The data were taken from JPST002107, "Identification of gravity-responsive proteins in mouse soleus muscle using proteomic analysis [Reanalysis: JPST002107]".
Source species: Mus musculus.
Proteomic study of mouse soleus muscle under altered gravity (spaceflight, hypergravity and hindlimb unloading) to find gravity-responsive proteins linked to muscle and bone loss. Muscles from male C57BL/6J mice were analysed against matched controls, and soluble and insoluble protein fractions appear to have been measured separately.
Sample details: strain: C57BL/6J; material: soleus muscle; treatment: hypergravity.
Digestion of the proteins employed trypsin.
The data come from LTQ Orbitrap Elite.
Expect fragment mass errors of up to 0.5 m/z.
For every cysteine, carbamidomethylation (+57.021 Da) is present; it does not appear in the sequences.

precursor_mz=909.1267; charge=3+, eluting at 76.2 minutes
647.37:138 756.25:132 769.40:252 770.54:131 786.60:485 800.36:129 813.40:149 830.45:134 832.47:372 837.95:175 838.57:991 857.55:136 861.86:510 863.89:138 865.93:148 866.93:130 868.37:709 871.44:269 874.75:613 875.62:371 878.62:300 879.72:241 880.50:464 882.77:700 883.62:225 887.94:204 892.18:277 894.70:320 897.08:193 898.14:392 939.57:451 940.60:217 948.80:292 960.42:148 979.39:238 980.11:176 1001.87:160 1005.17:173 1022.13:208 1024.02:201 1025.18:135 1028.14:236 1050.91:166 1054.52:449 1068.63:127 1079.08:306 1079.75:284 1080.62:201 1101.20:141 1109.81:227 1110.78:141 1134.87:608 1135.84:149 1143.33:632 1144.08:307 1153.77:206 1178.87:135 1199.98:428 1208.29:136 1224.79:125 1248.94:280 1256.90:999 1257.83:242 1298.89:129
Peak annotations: y6 = 769.40, y6 13C = 770.54, b7-NH3 = 813.40, b7 = 830.45, y8 = 939.57, y8 13C = 940.60, y16++ = 948.80, y17++ = 1022.13, b9 = 1068.63, y18++ = 1079.08, y10 = 1109.81, y10 13C = 1110.78, y19++ = 1143.33, y20++ = 1199.98, y11 = 1224.79, y21++ = 1256.90
Match: NVNIQNFHTSW(+31.99)KDGLGLCALIHR [0.80] / anything else [0.20]